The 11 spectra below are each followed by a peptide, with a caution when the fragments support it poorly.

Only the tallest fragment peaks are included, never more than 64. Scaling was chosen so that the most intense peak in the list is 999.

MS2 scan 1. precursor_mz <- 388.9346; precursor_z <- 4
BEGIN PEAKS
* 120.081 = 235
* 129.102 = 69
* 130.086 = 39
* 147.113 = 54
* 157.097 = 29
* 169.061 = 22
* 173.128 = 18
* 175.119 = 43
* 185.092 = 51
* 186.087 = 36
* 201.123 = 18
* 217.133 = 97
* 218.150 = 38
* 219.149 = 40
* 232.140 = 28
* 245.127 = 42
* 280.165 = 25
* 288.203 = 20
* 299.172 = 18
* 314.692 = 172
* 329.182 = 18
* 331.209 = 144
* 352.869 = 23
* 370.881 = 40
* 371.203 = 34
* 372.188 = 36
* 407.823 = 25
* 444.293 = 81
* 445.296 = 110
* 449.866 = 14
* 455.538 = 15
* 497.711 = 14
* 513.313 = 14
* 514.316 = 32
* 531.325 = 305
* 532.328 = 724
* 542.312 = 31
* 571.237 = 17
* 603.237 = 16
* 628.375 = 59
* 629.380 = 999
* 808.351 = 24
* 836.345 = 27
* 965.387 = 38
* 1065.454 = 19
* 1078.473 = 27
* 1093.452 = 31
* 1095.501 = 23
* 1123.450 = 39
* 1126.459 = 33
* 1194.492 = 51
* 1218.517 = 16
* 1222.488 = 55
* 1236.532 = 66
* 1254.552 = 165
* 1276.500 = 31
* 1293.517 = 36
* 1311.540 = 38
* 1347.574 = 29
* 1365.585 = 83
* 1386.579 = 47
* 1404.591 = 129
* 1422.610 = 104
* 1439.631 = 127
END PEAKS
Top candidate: IGQLEEQLEQEAK, carrying a calcium ion in place of two protons (+37.947 Da) at an undetermined site 90%
Marked peaks: y1-H2O 129.102, y1-NH3 130.086, y1 147.113, y2-NH3 201.123, y2 218.150, b3 299.172, y3-H2O 329.182, y8-H2O++ 497.711, y9++ 571.237, a7 808.351, b7 836.345, b9 1078.473, y9-H2O 1123.450, y10-H2O 1236.532, y10 1254.552, y11-NH3 1365.585, y12-NH3 1422.610, y12 1439.631

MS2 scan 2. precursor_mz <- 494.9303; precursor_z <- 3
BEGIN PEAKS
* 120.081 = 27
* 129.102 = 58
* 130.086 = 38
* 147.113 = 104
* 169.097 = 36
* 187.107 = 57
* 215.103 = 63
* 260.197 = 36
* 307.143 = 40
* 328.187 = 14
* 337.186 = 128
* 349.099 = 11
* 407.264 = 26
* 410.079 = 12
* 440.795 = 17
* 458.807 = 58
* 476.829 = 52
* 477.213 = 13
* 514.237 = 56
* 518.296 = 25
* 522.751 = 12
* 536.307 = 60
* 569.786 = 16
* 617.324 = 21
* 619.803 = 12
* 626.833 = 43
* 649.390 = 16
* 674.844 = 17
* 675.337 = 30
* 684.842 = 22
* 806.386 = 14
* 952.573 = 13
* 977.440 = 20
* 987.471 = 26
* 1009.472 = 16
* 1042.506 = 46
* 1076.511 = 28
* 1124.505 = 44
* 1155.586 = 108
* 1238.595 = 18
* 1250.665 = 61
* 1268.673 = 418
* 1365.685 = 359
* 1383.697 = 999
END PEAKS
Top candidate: VDLLNQEIEFLK plus a sodium ion in place of a proton (+21.982 Da), site not determined 90%
Marked peaks: immonium F 120.081, y1-H2O 129.102, y1-NH3 130.086, y1 147.113, a2 187.107, b2 215.103, y2 260.197, b3 328.187, y3 407.264, y4-H2O 518.296, y4 536.307, y9-NH3++ 569.786, y5 649.390, y8 1042.506, b9 1076.511, y9 1155.586, y10-H2O 1250.665, y10 1268.673, y11-H2O 1365.685, y11 1383.697

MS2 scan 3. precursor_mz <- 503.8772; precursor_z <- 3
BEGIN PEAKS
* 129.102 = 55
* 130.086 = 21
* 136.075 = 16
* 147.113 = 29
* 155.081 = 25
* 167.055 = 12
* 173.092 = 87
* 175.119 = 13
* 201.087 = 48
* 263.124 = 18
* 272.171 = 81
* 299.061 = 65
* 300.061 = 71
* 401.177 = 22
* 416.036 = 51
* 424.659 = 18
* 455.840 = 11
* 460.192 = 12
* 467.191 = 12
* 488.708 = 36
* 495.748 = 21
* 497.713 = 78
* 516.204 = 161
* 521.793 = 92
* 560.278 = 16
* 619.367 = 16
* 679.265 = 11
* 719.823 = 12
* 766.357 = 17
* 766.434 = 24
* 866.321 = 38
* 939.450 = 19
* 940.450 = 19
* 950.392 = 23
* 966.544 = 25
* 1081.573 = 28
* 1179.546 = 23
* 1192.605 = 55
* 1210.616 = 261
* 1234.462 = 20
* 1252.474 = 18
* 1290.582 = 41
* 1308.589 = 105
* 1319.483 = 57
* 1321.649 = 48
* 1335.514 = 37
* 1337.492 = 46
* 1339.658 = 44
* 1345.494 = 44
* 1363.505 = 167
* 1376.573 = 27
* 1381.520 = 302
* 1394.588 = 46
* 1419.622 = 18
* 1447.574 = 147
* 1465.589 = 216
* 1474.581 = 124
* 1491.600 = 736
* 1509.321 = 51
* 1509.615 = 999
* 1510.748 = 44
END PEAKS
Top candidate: DREDYVPYTGEK and a calcium ion in place of two protons (+37.947 Da), position not fixed by the fragments 40%
Marked peaks: y1-H2O 129.102, y1-NH3 130.086, immonium Y 136.075, y1 147.113, b3 401.177, y8-H2O++ 488.708, y8++ 497.713, b4 516.204, b5 679.265, a11 1335.514, b11-H2O 1345.494, b11 1363.505, y11-H2O 1376.573, y11 1394.588, precursor 1509.615

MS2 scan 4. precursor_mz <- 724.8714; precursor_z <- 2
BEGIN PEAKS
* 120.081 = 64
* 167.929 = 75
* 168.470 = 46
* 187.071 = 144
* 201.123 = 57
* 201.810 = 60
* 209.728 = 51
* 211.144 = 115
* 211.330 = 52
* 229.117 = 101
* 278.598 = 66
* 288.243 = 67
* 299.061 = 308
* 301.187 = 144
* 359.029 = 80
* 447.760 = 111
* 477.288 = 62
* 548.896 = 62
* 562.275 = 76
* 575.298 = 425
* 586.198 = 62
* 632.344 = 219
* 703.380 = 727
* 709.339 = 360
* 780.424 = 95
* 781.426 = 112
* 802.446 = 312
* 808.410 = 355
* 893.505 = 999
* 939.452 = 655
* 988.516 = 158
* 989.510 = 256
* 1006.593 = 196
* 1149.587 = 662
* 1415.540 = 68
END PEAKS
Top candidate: EGLPLMVFANW(+15.99)R 70%
Marked peaks: immonium F 120.081, b2 187.071, y4 562.275, y9++ 575.298, y5 709.339, y6 808.410, y7 939.452, y9 1149.587

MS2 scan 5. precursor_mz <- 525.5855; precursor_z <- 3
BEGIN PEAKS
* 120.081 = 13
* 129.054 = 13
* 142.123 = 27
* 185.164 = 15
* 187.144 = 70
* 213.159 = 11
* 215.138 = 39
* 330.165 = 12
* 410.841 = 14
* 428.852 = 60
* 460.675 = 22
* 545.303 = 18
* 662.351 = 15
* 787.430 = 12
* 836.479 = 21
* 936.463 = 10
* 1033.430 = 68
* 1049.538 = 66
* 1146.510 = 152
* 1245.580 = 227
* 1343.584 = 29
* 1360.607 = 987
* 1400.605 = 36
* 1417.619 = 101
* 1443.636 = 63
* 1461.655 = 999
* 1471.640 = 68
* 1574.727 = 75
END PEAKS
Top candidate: no reliable match

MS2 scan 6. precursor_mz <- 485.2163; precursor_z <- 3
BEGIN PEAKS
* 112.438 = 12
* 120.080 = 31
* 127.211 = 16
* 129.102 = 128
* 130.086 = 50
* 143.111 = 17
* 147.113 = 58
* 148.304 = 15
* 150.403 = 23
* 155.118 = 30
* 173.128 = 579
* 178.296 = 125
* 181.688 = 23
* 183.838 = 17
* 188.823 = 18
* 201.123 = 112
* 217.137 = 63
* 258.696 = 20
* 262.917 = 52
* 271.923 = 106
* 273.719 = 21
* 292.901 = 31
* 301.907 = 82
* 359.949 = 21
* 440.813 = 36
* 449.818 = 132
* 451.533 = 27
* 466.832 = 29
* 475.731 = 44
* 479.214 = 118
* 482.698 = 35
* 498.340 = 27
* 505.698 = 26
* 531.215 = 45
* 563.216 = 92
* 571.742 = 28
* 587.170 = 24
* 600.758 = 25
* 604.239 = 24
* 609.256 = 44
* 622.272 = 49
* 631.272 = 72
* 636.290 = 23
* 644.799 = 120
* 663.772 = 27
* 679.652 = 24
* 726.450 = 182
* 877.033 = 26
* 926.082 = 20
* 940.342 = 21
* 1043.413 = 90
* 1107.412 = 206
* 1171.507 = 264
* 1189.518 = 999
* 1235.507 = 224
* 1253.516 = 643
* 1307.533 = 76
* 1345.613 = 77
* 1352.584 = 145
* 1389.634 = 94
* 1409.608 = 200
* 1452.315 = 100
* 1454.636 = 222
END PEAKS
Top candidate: no confident match

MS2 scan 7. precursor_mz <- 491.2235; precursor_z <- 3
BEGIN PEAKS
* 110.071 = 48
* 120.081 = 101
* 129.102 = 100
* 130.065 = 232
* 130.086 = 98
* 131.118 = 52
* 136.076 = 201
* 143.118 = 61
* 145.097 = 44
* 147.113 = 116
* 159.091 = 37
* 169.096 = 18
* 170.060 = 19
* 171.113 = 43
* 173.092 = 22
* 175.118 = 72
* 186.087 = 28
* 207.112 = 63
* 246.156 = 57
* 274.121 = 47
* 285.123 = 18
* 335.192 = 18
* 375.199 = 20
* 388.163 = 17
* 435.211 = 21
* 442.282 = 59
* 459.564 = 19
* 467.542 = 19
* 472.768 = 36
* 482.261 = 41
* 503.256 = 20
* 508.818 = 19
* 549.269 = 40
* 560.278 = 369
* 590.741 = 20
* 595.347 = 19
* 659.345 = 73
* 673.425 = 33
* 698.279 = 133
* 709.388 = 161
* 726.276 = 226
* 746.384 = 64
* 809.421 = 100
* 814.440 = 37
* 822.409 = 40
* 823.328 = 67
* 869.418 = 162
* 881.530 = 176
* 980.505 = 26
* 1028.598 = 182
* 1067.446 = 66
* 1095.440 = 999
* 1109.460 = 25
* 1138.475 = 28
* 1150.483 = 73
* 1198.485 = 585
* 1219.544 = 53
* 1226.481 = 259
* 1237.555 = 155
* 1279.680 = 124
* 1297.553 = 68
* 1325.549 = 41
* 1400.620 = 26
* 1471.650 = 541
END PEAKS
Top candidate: AYGPGIEPTGNMVK and a calcium ion in place of two protons (+37.947 Da), position not fixed by the fragments 90%
Marked peaks: y1-H2O 129.102, y1-NH3 130.086, immonium Y 136.076, y1 147.113, a2 207.112, b3-H2O 274.121, y13+++ 467.542, a7 698.279, b7 726.276, y7 746.384, b8 823.328, a11 1067.446, b11 1095.440, a12 1198.485, y12-H2O 1219.544, b12 1226.481, y12 1237.555, a13 1297.553, b13 1325.549, y13 1400.620, precursor 1471.650

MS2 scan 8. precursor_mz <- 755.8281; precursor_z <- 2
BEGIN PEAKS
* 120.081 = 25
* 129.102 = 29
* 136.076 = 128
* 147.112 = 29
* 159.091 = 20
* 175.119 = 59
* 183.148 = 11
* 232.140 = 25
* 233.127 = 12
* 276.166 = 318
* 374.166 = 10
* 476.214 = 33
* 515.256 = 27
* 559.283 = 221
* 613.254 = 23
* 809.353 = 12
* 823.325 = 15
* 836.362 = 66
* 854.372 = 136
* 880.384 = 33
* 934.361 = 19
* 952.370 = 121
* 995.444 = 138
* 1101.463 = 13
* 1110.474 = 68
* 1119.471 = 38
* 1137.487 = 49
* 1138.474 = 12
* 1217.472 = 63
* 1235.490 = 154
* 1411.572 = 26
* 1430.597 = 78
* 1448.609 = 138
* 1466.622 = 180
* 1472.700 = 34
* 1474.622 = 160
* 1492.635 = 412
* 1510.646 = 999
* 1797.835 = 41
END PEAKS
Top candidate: VWDDGIIDPADTR with a calcium ion in place of two protons (+37.947 Da); the site is not settled 90%
Marked peaks: immonium W 159.091, y1 175.119, y2 276.166, y3-NH3 374.166, y5 559.283, y11++ 613.254, b8-H2O 934.361, b8 952.370, y9 995.444, y10 1110.474, b11-H2O 1217.472, b11 1235.490, y12 1411.572, precursor 1510.646

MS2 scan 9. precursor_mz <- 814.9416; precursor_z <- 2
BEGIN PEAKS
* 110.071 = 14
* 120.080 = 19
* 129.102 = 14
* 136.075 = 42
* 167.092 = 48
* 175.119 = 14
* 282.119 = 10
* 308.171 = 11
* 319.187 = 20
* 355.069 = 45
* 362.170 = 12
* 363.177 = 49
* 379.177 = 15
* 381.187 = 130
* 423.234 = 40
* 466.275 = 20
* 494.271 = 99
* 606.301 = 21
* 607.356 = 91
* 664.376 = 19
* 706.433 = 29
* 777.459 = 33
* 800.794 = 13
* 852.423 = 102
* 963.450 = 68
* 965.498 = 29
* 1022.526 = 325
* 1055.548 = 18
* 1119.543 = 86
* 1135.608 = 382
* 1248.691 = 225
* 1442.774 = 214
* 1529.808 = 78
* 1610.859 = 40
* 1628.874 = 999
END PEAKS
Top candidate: VSH(+57.02)LLGINVTDFTR 90%
Chemical formula: C72H117N21O22; Intensity explained: 86%
Marked peaks: immonium H 110.071, immonium F 120.080, y1 175.119, internal-SH(+57.02) 282.119, internal-H(+57.02)L 308.171, b3-H2O 363.177, b3 381.187, y3 423.234, a4 466.275, b4 494.271, b5 607.356, b6 664.376, b7 777.459, y7 852.423, y8 965.498, y9 1022.526, y10 1135.608, y11 1248.691, y12 1442.774, y13 1529.808, precursor 1628.874

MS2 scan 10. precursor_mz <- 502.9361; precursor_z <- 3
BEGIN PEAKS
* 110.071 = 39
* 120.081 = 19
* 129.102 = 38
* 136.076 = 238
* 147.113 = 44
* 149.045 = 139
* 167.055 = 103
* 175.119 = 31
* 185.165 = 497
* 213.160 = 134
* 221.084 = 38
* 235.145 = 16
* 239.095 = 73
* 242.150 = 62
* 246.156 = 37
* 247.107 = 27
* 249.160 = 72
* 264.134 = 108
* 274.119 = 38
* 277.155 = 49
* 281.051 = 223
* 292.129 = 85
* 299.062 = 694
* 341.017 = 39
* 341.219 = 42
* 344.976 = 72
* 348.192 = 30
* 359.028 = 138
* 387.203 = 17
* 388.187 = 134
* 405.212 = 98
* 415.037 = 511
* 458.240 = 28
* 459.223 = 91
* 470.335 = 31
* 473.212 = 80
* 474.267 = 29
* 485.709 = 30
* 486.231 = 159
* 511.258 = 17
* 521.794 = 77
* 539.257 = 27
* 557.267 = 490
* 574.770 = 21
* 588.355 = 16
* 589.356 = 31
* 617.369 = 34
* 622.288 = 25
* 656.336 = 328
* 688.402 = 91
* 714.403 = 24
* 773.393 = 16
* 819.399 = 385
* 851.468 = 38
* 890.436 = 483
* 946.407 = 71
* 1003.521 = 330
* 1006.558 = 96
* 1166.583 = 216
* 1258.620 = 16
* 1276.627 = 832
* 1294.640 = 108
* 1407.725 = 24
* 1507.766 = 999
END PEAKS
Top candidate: VIQYLAYVASS(+27.99)HK 45%; alternatively VIQYLAYVAS(+27.99)SHK 45%
Marked peaks, assuming the first: immonium H 110.071, y1-H2O 129.102, immonium Y 136.076, y1 147.113, a2 185.165, b2 213.160, internal-IQ 242.150, internal-YL-CO 249.160, internal-QY-CO 264.134, internal-YL 277.155, internal-QY 292.129, b3 341.219, internal-YLA 348.192, internal-IQY 405.212, y4 486.231, internal-YLAY 511.258, y5-H2O 539.257, y5 557.267, b5 617.369, y6 656.336, b6 688.402, y7 819.399, b7 851.468, y8 890.436, y9 1003.521, y10 1166.583, y11-H2O 1276.627, y11 1294.640, y12 1407.725

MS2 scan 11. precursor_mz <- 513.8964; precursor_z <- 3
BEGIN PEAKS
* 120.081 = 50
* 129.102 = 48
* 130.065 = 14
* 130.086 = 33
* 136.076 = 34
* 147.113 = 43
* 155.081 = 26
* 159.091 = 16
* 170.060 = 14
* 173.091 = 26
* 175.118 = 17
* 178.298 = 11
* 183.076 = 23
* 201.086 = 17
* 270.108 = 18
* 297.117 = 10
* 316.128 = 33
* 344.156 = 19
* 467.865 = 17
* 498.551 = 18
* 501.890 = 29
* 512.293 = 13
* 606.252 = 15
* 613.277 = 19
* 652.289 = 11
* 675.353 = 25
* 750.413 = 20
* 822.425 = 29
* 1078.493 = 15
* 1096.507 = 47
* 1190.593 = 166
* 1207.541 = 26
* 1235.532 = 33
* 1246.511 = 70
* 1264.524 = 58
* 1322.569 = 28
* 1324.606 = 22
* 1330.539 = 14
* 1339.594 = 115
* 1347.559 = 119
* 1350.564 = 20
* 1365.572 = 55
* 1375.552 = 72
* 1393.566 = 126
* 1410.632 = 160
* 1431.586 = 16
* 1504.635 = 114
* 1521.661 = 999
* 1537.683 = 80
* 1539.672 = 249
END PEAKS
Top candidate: EANELQQWINEK plus a calcium ion in place of two protons (+37.947 Da), site not determined 40%
Marked peaks: y1-H2O 129.102, y1-NH3 130.086, y1 147.113, immonium W 159.091, a2 173.091, b2-H2O 183.076, b2 201.086, b3-H2O 297.117, y9++ 613.277, y8-H2O 1078.493, y8 1096.507, y9-H2O 1207.541, y10-NH3 1322.569, y10 1339.594, a11 1365.572, b11-H2O 1375.552, b11 1393.566, y11 1410.632, precursor 1539.672

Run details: The sample was sourced from Homo sapiens. Digestion: trypsin. Which instrument? Orbitrap Fusion Lumos. Where isotope peaks gave a fragment's charge, it was converted to its singly charged m/z.